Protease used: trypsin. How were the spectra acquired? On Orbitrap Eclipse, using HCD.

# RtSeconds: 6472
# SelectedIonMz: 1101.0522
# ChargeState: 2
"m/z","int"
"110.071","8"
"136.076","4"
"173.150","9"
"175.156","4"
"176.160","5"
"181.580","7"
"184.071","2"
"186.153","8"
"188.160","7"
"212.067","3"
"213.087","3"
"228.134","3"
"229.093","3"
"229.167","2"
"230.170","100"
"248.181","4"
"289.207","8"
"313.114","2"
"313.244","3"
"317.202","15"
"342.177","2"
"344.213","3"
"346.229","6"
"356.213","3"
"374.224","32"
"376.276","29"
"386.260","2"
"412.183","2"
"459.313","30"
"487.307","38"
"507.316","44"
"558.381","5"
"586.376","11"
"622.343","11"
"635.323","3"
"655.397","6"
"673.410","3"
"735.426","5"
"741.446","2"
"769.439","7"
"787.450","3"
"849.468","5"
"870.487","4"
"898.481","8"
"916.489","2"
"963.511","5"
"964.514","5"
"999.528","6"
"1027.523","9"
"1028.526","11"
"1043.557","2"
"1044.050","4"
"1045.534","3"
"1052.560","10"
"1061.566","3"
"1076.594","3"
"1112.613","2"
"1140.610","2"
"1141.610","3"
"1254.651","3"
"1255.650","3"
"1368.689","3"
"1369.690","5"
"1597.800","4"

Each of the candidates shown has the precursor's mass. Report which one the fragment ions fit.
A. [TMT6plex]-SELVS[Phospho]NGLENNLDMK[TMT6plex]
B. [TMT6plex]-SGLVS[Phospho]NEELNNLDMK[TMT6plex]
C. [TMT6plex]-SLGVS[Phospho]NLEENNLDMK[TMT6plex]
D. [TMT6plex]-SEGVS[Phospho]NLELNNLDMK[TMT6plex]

[TMT6plex]-SGLVS[Phospho]NEELNNLDMK[TMT6plex], candidate B.

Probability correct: 99%
Explained peaks: y1 = 376.276, y2 = 507.316, y3 = 622.343, y4 = 735.426, y5 = 849.468, y6 = 963.511, y7 = 1076.594, b1 = 317.202, b2 = 374.224, b3 = 487.307, b4 = 586.376, b2-H2O = 356.213, b5-H3PO4 = 655.397, b6-H3PO4 = 769.439, b7-H3PO4 = 898.481, b8-H3PO4 = 1027.523, b9-H3PO4 = 1140.610, b10-H3PO4 = 1254.651, b11-H3PO4 = 1368.689, a1 = 289.207, a2 = 346.229, a3 = 459.313, a4 = 558.381, internal LN = 228.134, internal NN = 229.093, internal LNN = 342.177, whole tag = 230.170, y6 M+1 = 964.514, b8-H3PO4 M+1 = 1028.526, b10-H3PO4 M+1 = 1255.650